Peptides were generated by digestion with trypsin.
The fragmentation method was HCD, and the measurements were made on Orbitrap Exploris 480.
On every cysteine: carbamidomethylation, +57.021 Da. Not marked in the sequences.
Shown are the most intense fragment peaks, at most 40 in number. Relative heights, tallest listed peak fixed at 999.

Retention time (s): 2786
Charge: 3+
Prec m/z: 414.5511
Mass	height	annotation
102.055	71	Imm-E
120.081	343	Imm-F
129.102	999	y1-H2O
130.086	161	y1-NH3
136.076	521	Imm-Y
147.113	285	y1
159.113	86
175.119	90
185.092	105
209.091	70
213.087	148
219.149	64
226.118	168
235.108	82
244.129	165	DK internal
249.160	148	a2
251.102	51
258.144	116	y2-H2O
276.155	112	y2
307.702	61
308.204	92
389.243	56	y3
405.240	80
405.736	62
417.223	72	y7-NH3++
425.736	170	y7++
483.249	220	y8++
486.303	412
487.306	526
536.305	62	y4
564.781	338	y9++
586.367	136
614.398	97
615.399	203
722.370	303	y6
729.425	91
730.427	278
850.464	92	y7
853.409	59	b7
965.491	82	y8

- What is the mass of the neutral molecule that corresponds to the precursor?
  Computed: 1240.631 Da. Method: (m/z − 1.00728) × 3.

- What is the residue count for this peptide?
  10 amino acid residues.

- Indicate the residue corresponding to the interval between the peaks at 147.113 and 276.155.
  The match is glutamate (E): gap 129.042, residue mass 129.043.

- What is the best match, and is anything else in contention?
  LYDKGEFIEK, 99%